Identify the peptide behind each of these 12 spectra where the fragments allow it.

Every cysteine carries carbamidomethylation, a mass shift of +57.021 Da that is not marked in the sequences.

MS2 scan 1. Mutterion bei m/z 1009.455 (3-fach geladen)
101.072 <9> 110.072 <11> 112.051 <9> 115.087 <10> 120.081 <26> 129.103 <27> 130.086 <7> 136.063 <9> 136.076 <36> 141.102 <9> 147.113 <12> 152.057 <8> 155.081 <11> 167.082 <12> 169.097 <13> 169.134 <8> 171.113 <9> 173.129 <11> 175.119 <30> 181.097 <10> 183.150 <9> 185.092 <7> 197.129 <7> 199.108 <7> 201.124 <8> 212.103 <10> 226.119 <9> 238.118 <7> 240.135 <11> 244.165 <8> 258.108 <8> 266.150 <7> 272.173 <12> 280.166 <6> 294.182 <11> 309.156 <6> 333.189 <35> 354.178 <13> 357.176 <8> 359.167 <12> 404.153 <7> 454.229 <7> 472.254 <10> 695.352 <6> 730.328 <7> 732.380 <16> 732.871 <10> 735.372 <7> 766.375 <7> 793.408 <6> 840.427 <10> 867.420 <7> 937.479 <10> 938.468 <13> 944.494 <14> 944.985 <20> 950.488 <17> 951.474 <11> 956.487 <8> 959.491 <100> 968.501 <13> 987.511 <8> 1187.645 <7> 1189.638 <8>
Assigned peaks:
101.07	Q immonium
120.08	F immonium
129.10	y1-H2O
130.09	y1-NH3
147.11	y1
294.18	y2
359.17	b3
472.25	b4
695.35	y14-H3PO4^2
766.38	y7
793.41	y16-H3PO4^2
840.43	b8
867.42	y8
938.47	y9
Hits:
1) SDRIPGVDFSTS[+79.9663]PVAT[+79.9663]PTVATGAQTDFK at M+1 (prob. 55%)
2) SDRIPGVDFS[+79.9663]TSPVAT[+79.9663]PTVATGAQTDFK at M+1 (prob. 10%)
3) SDRIPGVDFST[+79.9663]SPVAT[+79.9663]PTVATGAQTDFK at M+1 (prob. 5%)
The doubt is over which residue is modified.
Precursor neutral mass: 3025.343 Da (M+1 peak)

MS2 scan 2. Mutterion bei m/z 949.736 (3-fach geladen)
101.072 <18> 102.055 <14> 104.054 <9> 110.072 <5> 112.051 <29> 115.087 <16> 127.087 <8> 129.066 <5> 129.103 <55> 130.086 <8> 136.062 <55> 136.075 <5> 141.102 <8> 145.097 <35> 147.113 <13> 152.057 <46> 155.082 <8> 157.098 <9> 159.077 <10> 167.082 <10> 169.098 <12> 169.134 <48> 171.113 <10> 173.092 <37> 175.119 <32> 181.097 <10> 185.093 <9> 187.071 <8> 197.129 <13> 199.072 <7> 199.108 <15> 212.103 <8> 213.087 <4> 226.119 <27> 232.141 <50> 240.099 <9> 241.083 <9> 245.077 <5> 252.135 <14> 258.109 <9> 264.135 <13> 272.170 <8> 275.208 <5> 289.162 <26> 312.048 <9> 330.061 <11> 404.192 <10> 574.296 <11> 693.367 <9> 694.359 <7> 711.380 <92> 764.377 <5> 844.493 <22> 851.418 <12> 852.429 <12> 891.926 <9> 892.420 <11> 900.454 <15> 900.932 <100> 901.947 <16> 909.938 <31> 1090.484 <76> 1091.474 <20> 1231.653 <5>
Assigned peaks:
101.07	Q immonium
102.06	E immonium
104.05	M immonium
129.10	y1-H2O
130.09	y1-NH3
145.10	a2
147.11	y1
155.08	b2-H2O
173.09	b2
275.21	y2
844.49	y7
Hits:
1) TAVSEDEDVEMADAS[+79.9663]DEQPQTDKKK at M+1 (prob. 40%)
2) TAVS[+79.9663]EDEDVEMADASDEQPQTDKKK at M+1 (prob. 20%)
The doubt is over which residue is modified.
Precursor neutral mass: 2846.186 Da (M+1 peak)

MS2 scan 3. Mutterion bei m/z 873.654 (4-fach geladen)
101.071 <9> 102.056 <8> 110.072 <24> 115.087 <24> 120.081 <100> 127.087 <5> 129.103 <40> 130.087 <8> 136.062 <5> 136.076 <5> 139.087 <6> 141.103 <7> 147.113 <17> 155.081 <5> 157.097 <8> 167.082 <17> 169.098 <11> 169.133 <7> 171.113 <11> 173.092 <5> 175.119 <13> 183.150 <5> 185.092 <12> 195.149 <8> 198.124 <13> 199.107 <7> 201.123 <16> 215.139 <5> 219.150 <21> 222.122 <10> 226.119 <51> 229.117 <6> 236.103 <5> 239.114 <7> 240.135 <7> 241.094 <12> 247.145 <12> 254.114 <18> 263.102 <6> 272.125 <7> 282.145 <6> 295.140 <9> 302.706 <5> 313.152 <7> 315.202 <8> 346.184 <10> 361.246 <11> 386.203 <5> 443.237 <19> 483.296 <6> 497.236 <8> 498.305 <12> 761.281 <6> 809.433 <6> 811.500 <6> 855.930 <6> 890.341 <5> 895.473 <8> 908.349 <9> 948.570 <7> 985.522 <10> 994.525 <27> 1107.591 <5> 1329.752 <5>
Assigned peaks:
101.07	Q immonium
110.07	H immonium
120.08	F immonium
129.10	y1-H2O
130.09	y1-NH3
147.11	y1
241.09	b3-H3PO4
254.11	PSS-H2O internal
272.13	PSS internal
295.14	SPQ-H2O internal
313.15	SPQ internal
361.25	y3
497.24	PSSPQ internal
498.31	y4
809.43	y14^2
811.50	y7
895.47	y16^2
948.57	y8
985.52	y18-H2O^2
994.53	y18^2
1329.75	y11
Hits:
1) GNS[+79.9663]MSSGSAFPSSPQPTTASNSPFHHTLVHTIK at M+2 (prob. 30%)
2) GNSMSSGSAFPSS[+79.9663]PQPTTASNSPFHHTLVHTIK at M+2 (prob. 20%)
3) GNSMS[+79.9663]SGSAFPSSPQPTTASNSPFHHTLVHTIK at M+2 (prob. 10%)
4) GNSMSS[+79.9663]GSAFPSSPQPTTASNSPFHHTLVHTIK at M+2 (prob. 10%)
The doubt is over which residue is modified.
Precursor neutral mass: 3490.587 Da (M+2 peak)

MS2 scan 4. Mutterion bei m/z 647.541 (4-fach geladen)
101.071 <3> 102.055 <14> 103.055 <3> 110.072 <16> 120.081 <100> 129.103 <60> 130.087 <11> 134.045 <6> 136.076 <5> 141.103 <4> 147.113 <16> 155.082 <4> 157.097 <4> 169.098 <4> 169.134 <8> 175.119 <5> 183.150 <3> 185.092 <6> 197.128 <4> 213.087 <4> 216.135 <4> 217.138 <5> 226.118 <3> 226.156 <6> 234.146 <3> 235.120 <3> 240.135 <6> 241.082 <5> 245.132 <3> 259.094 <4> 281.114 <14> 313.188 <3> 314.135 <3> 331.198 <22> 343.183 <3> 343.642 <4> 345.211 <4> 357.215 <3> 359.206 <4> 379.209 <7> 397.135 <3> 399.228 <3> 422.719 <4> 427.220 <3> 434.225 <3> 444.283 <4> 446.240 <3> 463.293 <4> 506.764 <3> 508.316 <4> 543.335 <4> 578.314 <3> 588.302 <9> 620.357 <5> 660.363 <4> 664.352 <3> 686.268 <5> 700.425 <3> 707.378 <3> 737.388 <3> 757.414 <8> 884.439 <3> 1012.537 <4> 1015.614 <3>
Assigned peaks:
102.06	E immonium
110.07	H immonium
129.10	y1-H2O
130.09	y1-NH3
147.11	y1
157.10	y3-H2O^2
216.14	y2-H2O
234.15	y2
313.19	y3-H2O
314.14	PSE internal
331.20	y3
343.64	b6-H3PO4^2
379.21	y7^2
427.22	PSEI internal
434.23	b4-H3PO4
444.28	y4
660.36	y6
757.41	y7
Hits:
1) HRAS[+79.9663]AT[+79.9663]PPHPGSTEKDPSEIPSK at M+1 (prob. 80%)
Precursor neutral mass: 2586.135 Da (M+1 peak)

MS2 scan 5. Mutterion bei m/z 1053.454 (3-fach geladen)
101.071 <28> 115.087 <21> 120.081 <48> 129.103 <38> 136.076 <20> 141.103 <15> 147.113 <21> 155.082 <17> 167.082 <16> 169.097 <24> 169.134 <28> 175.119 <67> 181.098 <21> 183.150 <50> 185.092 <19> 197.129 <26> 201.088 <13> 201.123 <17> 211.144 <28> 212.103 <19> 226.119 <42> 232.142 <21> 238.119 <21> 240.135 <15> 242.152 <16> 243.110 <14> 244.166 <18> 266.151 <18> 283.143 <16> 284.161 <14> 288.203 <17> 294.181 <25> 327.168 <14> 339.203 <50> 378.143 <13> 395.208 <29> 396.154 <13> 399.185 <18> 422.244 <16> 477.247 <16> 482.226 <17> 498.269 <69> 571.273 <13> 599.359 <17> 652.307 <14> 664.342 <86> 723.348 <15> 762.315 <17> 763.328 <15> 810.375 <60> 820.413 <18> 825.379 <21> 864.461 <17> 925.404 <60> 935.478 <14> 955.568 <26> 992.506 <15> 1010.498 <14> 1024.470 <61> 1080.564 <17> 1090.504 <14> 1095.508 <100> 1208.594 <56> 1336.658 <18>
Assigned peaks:
101.07	a1
136.08	Y immonium
175.12	y1
232.14	y2
243.11	b2
339.20	PLQ internal
395.21	y3
652.31	y5
723.35	y6
810.38	y7
925.40	y8
1024.47	y9
1095.51	y10
1208.59	y11
1336.66	y12
Hits:
1) QNS[+79.9663]TATKEPS[+79.9663]VAGT[+79.9663]PLQIAVDSAQEYGR (prob. 25%)
2) QNS[+79.9663]TAT[+79.9663]KEPSVAGT[+79.9663]PLQIAVDSAQEYGR (prob. 10%)
3) QNST[+79.9663]ATKEPS[+79.9663]VAGT[+79.9663]PLQIAVDSAQEYGR (prob. 10%)
4) QNS[+79.9663]T[+79.9663]ATKEPSVAGT[+79.9663]PLQIAVDSAQEYGR (prob. 10%)
The doubt is over which residue is modified.
Precursor neutral mass: 3157.340 Da

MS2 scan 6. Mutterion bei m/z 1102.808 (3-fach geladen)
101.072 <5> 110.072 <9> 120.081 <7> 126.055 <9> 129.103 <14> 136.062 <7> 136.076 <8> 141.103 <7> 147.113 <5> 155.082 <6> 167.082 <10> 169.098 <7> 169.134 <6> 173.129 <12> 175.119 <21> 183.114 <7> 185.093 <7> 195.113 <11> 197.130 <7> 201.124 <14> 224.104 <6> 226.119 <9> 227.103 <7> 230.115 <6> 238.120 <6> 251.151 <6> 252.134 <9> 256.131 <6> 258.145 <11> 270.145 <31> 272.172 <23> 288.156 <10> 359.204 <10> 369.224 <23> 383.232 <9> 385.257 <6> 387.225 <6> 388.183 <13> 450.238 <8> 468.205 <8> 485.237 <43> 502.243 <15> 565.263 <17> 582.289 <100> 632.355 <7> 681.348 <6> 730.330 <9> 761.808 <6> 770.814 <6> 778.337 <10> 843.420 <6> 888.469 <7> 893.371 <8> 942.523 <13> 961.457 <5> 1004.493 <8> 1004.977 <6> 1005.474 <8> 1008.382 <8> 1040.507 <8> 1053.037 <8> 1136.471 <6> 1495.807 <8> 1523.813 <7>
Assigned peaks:
101.07	Q immonium
110.07	H immonium
136.08	Y immonium
173.13	a2
175.12	y1
183.11	b2-H2O
201.12	b2
230.12	SAA internal
270.15	b3-H2O
272.17	y2
288.16	b3
359.20	y3
383.23	b4-H2O
387.23	SSIV internal
761.81	y13-H2O^2
770.81	y13^2
778.34	y6
893.37	y7
1008.38	y8
Hits:
1) ISSIVSTTDSHQSAALS[+79.9663]PGSYQDDCMQSPR at M+1 (prob. 35%)
2) ISSIVSTTDSHQSAALSPGS[+79.9663]YQDDCMQSPR at M+1 (prob. 30%)
3) ISSIVS[+79.9663]TTDSHQSAALSPGSYQDDCMQSPR at M+1 (prob. 5%)
4) ISSIVSTTDSHQS[+79.9663]AALSPGSYQDDCMQSPR at M+1 (prob. 5%)
The doubt is over which residue is modified.
Precursor neutral mass: 3305.402 Da (M+1 peak)

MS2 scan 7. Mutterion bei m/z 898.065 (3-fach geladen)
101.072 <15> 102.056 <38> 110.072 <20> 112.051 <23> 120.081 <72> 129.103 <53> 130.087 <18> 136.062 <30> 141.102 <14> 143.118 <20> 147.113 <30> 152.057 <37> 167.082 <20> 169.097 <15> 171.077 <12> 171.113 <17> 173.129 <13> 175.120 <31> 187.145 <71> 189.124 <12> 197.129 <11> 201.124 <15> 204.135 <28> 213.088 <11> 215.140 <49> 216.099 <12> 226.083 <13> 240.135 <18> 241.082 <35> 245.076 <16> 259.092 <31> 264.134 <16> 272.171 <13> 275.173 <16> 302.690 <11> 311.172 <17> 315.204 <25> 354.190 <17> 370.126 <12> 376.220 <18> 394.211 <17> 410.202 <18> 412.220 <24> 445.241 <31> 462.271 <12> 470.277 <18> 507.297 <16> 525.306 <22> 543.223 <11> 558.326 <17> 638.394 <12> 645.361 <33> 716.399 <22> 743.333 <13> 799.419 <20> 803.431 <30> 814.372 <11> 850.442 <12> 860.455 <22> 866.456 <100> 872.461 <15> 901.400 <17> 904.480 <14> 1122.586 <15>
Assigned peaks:
102.06	E immonium
129.10	y1-H2O
130.09	y1-NH3
147.11	y1
187.15	a2
197.13	b2-H2O
204.14	y2
215.14	b2
216.10	AGS internal
275.17	y3
376.22	y4
412.22	b5-H2O
445.24	y5-H3PO4
525.31	b6-H2O
543.22	y5
558.33	y6-H3PO4
638.39	b7-H2O
645.36	y7-H3PO4
716.40	y8-H3PO4
743.33	y7
803.43	y9-H3PO4
814.37	y8
901.40	y9
904.48	y10-H3PO4
Hits:
1) TLAGSILGDEEEEEDTTSASIS[+79.9663]TAGK at M+1 (prob. 85%)
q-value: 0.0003; Precursor neutral mass: 2691.173 Da (M+1 peak); Order not fixed by the main ion series: T1-L2, A3-T17, S20-I21

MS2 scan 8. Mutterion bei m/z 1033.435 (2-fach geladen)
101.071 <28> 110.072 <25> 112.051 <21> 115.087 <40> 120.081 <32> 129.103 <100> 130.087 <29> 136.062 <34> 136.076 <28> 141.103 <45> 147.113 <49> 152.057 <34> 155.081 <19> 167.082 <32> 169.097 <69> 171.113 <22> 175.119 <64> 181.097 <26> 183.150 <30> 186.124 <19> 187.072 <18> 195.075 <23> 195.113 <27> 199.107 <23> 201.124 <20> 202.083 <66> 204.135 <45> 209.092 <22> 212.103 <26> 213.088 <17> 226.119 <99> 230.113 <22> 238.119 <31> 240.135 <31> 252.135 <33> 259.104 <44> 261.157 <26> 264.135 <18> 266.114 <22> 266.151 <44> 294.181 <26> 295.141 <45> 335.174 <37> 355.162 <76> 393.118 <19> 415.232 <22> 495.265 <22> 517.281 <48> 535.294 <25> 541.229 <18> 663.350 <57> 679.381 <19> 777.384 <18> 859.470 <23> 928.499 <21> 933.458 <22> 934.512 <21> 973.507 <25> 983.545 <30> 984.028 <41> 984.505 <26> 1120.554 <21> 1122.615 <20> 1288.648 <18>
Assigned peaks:
101.07	Q immonium
129.10	y1-H2O
130.09	y1-NH3
136.08	Y immonium
147.11	y1
186.12	y2-H2O
202.08	b2
204.14	y2
259.10	b3
335.17	y3
393.12	PQS[+79.9663] internal
517.28	y5-H2O
535.29	y5
663.35	y6
859.47	y8
928.50	y9-H3PO4
Hits:
1) NSGYPQS[+79.9663]PQS[+79.9663]PVQSLMGK at M+1 (prob. 90%)
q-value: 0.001; Precursor neutral mass: 2064.855 Da (M+1 peak); Order not fixed by the main ion series: N1-S2, Y4-S10, P11-V12, S14-L15

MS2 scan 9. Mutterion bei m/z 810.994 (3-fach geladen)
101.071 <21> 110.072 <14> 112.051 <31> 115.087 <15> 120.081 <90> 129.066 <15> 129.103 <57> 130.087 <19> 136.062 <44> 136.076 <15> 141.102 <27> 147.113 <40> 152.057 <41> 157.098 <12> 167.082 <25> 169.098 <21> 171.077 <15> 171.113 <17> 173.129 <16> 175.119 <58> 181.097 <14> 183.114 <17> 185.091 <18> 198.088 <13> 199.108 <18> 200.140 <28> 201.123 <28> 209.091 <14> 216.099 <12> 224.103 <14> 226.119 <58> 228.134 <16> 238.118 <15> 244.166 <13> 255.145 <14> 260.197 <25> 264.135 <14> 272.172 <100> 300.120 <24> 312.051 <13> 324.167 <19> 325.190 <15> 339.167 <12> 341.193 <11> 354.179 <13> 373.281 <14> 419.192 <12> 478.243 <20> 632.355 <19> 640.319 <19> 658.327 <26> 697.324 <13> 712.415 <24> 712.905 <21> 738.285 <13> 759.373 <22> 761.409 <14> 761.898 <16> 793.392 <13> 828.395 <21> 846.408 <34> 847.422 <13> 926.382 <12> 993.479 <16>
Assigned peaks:
101.07	a2
120.08	F immonium
129.07	b2
175.12	y1
198.09	b3-H2O
216.10	b3
255.15	y2-NH3
272.17	y2
300.12	PSD internal
341.19	y3-H2O
640.32	y6-H2O
658.33	y6
759.37	y7
828.40	y8-H2O
846.41	y8
993.48	y9
Hits:
1) GASPSDFGT[+79.9663]PTSAT[+79.9663]FSTGQNSPR at M+1 (prob. 20%)
2) GASPSDFGT[+79.9663]PTS[+79.9663]ATFSTGQNSPR at M+1 (prob. 15%)
3) GASPS[+79.9663]DFGT[+79.9663]PTSATFSTGQNSPR at M+1 (prob. 5%)
4) GASPSDFGTPTS[+79.9663]AT[+79.9663]FSTGQNSPR at M+1 (prob. 5%)
The doubt is over which residue is modified.
Precursor neutral mass: 2429.960 Da (M+1 peak)

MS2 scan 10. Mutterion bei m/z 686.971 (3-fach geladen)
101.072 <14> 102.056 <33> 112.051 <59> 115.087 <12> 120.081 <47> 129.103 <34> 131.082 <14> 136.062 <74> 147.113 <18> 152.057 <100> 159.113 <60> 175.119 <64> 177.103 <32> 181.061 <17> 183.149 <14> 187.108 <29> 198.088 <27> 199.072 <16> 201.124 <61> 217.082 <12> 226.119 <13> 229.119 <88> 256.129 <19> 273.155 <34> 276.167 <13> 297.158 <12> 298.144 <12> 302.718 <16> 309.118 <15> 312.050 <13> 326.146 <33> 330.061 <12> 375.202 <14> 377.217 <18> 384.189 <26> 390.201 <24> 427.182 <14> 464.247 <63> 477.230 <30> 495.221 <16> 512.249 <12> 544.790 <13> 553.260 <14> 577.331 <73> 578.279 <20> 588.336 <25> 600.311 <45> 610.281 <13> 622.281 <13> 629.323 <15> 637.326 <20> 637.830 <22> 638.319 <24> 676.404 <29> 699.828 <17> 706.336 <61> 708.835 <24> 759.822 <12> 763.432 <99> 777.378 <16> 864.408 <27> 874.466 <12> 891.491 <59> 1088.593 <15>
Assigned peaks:
102.06	E immonium
129.10	y1-H2O
147.11	y1
201.12	a2
229.12	b2
390.20	y4
477.23	y5
578.28	y6
706.34	y8
708.84	y16-H3PO4^2
777.38	y9
864.41	y10
Hits:
1) VEVSEPLSGS[+79.9663]ESAGATSGGEK at M+1 (prob. 40%)
2) VEVSEPLS[+79.9663]GSESAGATSGGEK at M+1 (prob. 35%)
3) VEVS[+79.9663]EPLSGSESAGATSGGEK at M+1 (prob. 10%)
The doubt is over which residue is modified.
Precursor neutral mass: 2057.891 Da (M+1 peak)

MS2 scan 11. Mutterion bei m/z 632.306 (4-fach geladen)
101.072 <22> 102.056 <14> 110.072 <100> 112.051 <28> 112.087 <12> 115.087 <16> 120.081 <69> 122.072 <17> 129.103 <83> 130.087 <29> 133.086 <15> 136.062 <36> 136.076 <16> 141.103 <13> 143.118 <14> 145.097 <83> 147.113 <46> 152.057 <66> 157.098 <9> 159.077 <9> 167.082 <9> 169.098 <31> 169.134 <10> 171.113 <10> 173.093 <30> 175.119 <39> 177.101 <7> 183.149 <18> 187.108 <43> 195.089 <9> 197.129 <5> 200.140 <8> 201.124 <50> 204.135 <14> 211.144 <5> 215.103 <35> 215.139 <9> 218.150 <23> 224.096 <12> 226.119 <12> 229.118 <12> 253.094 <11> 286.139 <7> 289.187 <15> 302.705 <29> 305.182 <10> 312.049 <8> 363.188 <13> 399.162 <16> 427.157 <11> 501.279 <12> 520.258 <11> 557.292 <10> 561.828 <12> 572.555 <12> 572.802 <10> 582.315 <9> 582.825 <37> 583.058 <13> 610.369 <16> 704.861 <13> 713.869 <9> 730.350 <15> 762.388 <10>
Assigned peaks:
102.06	a1
110.07	H immonium
112.09	R-NH3 immonium
120.08	F immonium
129.10	y1-H2O
130.09	y1-NH3
147.11	y1
173.09	y3-H2O^2
286.14	PST internal
363.19	y3
520.26	b5-H2O
704.86	y13-H2O^2
713.87	y13^2
762.39	y14^2
Hits:
1) ETHLGPLSS[+79.9663]PFSRSPSTSTITDK at M+1 (prob. 15%)
2) ET[+79.9663]HLGPLSSPFSRSPSTSTITDK at M+1 (prob. 10%)
3) ETHLGPLS[+79.9663]SPFSRSPSTSTITDK at M+1 (prob. 5%)
The doubt is over which residue is modified.
Precursor neutral mass: 2525.195 Da (M+1 peak)

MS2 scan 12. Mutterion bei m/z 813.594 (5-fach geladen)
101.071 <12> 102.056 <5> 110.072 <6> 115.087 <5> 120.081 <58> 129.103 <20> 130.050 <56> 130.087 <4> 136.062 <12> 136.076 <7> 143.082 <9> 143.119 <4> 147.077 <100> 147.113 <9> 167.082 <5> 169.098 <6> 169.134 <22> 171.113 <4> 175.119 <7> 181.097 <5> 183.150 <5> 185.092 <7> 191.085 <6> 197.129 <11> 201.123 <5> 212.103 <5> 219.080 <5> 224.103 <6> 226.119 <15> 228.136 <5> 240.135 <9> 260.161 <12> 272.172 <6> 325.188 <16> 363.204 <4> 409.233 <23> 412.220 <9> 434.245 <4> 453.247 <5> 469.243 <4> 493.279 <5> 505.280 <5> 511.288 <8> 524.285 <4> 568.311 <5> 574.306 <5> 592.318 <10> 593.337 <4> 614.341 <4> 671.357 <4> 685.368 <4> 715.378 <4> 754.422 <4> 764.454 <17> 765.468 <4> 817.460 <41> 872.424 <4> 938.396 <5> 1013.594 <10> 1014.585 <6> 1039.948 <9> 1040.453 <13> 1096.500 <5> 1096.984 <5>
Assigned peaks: nothing assigned
Hits: no reliable match
Precursor neutral mass: 4062.934 Da

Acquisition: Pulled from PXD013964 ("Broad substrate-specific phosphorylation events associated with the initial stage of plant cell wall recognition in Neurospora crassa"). Organism of origin: Neurospora crassa. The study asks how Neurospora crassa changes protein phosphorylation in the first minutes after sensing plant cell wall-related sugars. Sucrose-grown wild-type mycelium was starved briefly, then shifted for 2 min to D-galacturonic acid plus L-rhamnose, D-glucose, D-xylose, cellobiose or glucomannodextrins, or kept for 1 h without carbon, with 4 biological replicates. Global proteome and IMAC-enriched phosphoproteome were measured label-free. Proteolysis: trypsin. Spectrometer: Q Exactive.